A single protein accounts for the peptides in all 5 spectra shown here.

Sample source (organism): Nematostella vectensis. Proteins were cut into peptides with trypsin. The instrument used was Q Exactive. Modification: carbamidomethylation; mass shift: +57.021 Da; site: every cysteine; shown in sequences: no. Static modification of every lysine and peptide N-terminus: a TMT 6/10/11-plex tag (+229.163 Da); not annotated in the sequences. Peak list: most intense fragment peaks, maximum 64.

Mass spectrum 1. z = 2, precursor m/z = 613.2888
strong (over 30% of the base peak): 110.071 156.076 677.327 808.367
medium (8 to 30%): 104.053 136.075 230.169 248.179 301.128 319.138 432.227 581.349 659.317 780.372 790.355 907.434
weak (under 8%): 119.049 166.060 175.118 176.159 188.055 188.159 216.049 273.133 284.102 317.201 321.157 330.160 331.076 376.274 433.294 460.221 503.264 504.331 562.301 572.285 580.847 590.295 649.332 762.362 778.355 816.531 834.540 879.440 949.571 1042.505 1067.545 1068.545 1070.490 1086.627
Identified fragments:
156.076 y1 +H
319.138 y2 +Y
317.201 b1 +S
432.227 b2 +D
503.264 b3 +A
590.295 b4 +S
677.327 b5 +S
808.367 b6 +M
907.434 b7 +V
1070.490 b8 +Y
301.128 y2-H2O
572.285 b4-H2O
659.317 b5-H2O
790.355 b6-H2O
562.301 a4
649.332 a5
780.372 a6
879.440 a7
1042.505 a8
104.053 imm M
110.071 imm H
136.075 imm Y
230.169 whole tag
Candidates, best first:
  SDASSMVYH (99%)

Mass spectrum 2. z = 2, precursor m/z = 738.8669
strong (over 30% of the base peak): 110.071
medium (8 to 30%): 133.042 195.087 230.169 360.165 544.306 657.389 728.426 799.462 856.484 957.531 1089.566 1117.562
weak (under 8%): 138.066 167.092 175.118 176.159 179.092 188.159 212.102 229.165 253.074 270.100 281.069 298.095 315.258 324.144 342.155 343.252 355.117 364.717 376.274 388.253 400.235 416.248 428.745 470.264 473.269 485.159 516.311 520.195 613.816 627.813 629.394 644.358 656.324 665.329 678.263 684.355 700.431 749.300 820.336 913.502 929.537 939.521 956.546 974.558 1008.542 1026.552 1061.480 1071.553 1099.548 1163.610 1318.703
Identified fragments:
360.165 y3 +HGF
520.195 y4 +C
678.263 y6 +GT
749.300 y7 +A
820.336 y8 +A
1061.480 y11 +GAL
416.248 b1 +W
473.269 b2 +G
544.306 b3 +A
657.389 b4 +L
728.426 b5 +A
799.462 b6 +A
856.484 b7 +G
957.531 b8 +T
1117.562 b9 +C
627.813 b10++ +H
656.324 b11++ +G
342.155 y3-H2O
939.521 b8-H2O
1099.548 b9-H2O
388.253 a1
516.311 a3
629.394 a4
700.431 a5
929.537 a8
1089.566 a9
167.092 internal-HG-CO
195.087 internal-HG
270.100 internal-CH-CO
298.095 internal-CH
355.117 internal-CHG
110.071 imm H
133.042 imm C(cam)
230.169 whole tag
Candidates, best first:
  WGALAAGTCHGF (99%)

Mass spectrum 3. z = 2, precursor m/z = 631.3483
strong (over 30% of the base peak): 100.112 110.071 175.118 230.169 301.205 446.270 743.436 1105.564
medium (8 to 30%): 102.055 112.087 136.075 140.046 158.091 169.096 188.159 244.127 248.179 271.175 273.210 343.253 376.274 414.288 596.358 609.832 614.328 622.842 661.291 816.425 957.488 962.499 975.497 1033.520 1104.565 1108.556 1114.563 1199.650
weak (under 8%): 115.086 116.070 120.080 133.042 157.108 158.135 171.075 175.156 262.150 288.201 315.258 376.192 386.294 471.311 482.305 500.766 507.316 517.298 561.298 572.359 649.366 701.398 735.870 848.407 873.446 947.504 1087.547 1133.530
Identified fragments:
175.118 y1 +R
288.201 y2 +L
446.270 y4 +GT
561.298 y5 +D
848.407 y8 +GTE
301.205 b1 +A
414.288 b2 +I
471.311 b3 +G
572.359 b4 +T
701.398 b5 +E
816.425 b6 +D
873.446 b7 +G
157.108 y1-H2O
158.091 y1-NH3
271.175 y2-NH3
273.210 a1
386.294 a2
102.055 imm E
112.087 imm R-NH3
230.169 whole tag
Candidates, best first:
  AIGTEDGTLR (99%)

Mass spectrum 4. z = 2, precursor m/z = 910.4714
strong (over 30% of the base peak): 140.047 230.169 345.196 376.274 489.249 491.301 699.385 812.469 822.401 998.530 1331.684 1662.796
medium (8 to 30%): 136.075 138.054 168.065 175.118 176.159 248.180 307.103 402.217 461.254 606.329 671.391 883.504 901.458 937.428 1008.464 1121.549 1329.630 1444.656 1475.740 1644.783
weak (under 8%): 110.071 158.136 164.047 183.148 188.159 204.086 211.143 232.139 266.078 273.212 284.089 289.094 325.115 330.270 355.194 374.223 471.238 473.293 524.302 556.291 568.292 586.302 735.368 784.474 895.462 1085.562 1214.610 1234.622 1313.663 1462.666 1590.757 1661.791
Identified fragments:
376.274 y1 +K
491.301 y2 +D
606.329 y3 +N[+0.9840]
735.368 y4 +E
822.401 y5 +S
937.428 y6 +D
1008.464 y7 +A
1121.549 y8 +L
1234.622 y9 +I
1331.684 y10 +P
1475.740 y12 +GS
345.196 b1 +D
402.217 b2 +G
489.249 b3 +S
586.302 b4 +P
699.385 b5 +I
812.469 b6 +L
883.504 b7 +A
998.530 b8 +D
1085.562 b9 +S
1214.610 b10 +E
1329.630 b11 +N[+0.9840]
1444.656 b12 +D
473.293 y2-H2O
1313.663 y10-H2O
471.238 b3-H2O
568.292 b4-H2O
374.223 a2
461.254 a3
671.391 a5
784.474 a6
901.458 prec-H2O++
183.148 internal-PI-CO
211.143 internal-PI
355.194 internal-GSPI
230.169 whole tag
Candidates, best first:
  DGSPILADSEN[+0.9840]DK (99%)

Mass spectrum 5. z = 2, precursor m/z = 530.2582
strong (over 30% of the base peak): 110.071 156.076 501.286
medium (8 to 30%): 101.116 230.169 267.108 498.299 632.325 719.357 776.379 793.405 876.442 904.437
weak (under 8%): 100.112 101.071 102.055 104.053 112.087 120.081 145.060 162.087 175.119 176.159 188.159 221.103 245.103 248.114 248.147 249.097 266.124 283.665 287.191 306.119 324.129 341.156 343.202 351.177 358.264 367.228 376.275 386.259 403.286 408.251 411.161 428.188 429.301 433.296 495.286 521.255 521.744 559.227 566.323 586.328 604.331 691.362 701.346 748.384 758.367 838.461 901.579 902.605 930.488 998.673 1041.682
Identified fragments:
156.076 y1 +H
341.156 y3 +GQ
428.188 y4 +S
559.227 y5 +M
287.191 b1 +G
386.259 b2 +V
501.286 b3 +D
632.325 b4 +M
719.357 b5 +S
776.379 b6 +G
904.437 b7 +Q
266.124 y2-H2O
267.108 y2-NH3
324.129 y3-NH3
411.161 y4-NH3
701.346 b5-H2O
758.367 b6-H2O
358.264 a2
604.331 a4
691.362 a5
748.384 a6
876.442 a7
521.255 prec-H2O++
521.744 prec-NH3++
145.060 internal-SG
101.071 imm Q
104.053 imm M
110.071 imm H
230.169 whole tag
Candidates, best first:
  GVDMSGQH (99%)

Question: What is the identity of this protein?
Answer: Lethal giant larvae homologue 2 domain-containing protein (NEMVEDRAFT_v1g85009, A7RKR7).

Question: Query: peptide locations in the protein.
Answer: AIGTEDGTLR (53-62), WGALAAGTCHGF (598-609), DGSPILADSENDK (780-792), GVDMSGQH (793-800), SDASSMVYH (846-854).

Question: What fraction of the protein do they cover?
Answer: Residue count: 52 covered of 920 total (6%).